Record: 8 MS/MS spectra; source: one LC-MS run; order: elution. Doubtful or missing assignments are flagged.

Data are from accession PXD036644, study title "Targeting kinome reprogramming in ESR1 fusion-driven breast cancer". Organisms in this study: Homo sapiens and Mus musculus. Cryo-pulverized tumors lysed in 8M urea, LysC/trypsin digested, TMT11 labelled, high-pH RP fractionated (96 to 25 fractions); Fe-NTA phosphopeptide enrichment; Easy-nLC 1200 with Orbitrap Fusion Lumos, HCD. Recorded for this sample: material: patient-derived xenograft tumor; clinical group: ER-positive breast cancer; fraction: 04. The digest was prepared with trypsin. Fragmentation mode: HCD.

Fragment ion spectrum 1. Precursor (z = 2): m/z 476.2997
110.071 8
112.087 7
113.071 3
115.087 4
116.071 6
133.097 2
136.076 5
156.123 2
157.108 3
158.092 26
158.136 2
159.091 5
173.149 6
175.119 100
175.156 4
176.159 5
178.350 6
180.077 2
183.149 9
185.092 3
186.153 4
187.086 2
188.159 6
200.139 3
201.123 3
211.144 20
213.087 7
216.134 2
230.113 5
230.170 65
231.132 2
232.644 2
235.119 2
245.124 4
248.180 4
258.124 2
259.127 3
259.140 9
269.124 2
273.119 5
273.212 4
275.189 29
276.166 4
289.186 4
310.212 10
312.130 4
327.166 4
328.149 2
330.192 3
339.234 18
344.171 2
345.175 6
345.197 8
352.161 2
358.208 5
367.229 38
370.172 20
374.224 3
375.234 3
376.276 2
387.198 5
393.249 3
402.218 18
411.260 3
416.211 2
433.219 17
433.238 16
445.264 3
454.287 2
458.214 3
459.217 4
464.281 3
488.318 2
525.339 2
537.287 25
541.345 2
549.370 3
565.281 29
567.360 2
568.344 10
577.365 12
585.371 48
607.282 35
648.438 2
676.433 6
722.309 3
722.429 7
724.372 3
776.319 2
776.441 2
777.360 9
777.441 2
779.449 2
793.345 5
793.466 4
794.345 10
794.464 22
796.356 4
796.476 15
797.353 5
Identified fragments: none
Putative peptide: unknown

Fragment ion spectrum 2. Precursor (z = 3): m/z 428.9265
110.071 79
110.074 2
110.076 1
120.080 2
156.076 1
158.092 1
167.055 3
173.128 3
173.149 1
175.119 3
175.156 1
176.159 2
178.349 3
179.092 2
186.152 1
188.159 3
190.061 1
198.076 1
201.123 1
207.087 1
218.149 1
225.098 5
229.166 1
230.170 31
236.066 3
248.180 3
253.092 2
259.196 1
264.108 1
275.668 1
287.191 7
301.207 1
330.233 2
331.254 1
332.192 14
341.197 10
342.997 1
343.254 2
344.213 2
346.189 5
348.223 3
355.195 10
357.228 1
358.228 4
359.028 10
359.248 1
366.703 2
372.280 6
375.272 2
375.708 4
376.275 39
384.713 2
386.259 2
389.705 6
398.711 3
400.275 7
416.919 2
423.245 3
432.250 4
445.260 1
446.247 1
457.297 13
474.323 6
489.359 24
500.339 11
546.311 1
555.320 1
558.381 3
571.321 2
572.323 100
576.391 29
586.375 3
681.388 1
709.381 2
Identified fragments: y(1) = 376.275, y(2) = 489.359, y(3) = 576.391, y(4)^2+ = 357.228, b(1) = 287.191, b(2) = 400.275, b(3) = 457.297, b(4) = 572.323, b(5) = 709.381, b(5)^2+ = 355.195, b(6)^2+ = 398.711, y(1)-17 = 359.248, y(3)-18 = 558.381, y(4)-18^2+ = 348.223, b(5)-18^2+ = 346.189, b(6)-18^2+ = 389.705, b(7)-18^2+ = 446.247, a(1) = 259.196, a(2) = 372.280, a(5) = 681.388, int SL-28 = 173.128, int SL = 201.123, int HS-18 = 207.087, int HS = 225.098, int DH = 253.092, H immonium = 110.071, cleaved tag = 230.170
Putative peptide: (+229.16)-GLGDHSLK(+229.16)
Reliability: 95%
Elemental formula: C51[13C]8H99N13[15N]2O16 | Intensity explained: 74% | Bonds covered: 7 of 7 | Species: Homo sapiens

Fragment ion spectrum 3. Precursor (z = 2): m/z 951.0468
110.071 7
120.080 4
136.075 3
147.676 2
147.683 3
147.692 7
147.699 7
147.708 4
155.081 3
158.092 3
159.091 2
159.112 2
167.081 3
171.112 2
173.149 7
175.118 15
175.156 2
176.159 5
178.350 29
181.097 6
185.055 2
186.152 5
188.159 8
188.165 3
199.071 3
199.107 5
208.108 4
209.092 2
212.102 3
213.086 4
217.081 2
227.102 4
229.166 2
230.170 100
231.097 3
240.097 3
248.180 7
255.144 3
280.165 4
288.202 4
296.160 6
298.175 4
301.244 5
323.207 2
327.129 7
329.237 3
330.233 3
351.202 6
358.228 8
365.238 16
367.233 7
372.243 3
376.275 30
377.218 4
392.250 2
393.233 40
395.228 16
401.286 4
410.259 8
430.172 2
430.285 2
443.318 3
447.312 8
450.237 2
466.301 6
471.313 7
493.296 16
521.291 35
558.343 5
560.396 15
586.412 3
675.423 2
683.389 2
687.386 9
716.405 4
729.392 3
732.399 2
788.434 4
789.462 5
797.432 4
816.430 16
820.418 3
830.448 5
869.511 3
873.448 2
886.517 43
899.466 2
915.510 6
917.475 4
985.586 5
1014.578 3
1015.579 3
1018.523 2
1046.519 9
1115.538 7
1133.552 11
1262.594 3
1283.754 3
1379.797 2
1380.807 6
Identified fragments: none
Putative peptide: unidentified

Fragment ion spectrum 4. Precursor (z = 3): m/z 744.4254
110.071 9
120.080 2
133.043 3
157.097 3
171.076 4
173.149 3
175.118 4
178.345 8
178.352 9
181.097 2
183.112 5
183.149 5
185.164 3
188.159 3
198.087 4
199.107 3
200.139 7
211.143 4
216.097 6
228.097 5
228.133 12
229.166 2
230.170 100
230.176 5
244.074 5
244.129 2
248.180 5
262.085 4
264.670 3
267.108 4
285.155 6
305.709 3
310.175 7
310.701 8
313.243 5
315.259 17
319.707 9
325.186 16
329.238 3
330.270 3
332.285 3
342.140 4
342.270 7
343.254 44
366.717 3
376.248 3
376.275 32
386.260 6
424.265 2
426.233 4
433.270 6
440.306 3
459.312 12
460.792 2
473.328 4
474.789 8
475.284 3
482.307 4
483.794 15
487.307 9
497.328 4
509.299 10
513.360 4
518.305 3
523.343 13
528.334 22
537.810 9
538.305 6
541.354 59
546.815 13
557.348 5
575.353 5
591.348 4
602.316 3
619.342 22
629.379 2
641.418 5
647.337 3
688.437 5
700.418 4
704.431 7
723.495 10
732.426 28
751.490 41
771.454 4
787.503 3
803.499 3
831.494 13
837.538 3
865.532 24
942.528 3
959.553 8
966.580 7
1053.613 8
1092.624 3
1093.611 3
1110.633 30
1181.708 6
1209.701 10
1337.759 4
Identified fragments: none
Putative peptide: none found

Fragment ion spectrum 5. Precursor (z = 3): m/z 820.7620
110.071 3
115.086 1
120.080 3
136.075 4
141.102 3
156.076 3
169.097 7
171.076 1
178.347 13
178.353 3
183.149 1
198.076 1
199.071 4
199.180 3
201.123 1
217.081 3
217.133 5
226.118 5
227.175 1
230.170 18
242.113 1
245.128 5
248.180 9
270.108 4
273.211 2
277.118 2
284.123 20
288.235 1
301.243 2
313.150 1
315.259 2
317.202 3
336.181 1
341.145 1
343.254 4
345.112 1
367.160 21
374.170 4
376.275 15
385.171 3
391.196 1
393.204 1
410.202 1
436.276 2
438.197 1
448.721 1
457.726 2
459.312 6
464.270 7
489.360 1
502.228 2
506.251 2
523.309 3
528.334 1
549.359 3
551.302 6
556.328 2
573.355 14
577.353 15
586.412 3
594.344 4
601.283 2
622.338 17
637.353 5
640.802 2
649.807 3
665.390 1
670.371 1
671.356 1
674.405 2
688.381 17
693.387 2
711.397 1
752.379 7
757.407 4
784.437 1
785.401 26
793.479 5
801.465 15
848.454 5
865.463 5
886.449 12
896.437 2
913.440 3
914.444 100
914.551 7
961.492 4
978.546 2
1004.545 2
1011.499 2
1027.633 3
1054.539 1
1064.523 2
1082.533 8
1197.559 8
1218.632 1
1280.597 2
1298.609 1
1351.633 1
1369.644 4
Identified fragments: none
Putative peptide: unidentified

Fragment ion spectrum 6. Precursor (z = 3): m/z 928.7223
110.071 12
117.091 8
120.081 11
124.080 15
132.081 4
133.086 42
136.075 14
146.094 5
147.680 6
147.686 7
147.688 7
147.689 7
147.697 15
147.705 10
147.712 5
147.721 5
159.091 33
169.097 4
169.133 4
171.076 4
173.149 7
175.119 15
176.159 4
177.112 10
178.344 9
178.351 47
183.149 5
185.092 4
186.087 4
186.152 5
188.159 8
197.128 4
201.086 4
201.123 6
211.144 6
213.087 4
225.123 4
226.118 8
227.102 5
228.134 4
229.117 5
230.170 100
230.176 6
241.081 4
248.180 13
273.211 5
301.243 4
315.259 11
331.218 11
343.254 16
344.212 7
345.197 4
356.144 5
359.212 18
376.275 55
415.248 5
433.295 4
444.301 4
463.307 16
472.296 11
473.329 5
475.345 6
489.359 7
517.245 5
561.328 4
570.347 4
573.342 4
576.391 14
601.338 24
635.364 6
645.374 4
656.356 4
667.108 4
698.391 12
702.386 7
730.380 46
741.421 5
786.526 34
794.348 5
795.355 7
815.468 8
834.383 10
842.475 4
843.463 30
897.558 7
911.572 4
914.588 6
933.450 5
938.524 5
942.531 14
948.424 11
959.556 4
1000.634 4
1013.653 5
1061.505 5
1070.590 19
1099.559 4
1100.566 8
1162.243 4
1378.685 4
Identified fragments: none
Putative peptide: unassigned

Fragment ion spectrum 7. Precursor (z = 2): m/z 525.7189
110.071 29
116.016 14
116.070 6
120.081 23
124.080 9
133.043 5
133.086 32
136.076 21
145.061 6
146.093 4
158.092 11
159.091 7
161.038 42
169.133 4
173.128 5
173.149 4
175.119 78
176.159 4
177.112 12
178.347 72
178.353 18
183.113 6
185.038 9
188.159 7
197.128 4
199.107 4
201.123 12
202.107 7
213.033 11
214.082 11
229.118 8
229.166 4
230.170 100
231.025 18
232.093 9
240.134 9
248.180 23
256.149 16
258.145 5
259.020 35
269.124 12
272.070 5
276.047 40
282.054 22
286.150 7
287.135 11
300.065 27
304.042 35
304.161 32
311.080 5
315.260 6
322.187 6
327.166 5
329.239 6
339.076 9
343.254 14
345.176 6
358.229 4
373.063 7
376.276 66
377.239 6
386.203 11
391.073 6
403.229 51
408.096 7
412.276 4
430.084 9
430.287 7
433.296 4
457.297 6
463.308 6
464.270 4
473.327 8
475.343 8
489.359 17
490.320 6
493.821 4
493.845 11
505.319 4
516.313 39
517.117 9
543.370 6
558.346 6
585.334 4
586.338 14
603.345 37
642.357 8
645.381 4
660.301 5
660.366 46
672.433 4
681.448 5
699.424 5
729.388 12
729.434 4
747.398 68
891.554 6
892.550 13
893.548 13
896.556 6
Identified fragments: none
Putative peptide: none found

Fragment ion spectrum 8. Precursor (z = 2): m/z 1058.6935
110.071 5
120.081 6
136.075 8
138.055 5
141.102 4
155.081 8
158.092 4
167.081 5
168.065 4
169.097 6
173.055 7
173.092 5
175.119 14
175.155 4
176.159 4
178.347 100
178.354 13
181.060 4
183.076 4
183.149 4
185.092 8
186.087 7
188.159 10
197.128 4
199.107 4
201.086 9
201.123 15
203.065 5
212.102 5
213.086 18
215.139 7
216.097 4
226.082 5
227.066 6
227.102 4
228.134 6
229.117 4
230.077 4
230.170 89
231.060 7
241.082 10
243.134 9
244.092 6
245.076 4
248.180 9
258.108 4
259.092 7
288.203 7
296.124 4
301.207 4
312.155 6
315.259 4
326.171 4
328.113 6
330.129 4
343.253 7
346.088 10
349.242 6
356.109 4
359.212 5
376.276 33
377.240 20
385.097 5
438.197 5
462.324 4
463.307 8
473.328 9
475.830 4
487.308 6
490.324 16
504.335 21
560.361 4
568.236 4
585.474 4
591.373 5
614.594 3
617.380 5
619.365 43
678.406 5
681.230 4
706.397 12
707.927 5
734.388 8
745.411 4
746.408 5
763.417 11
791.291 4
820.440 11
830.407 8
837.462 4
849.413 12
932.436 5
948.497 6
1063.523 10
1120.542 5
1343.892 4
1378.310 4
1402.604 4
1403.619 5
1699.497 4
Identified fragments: none
Putative peptide: no peptide assigned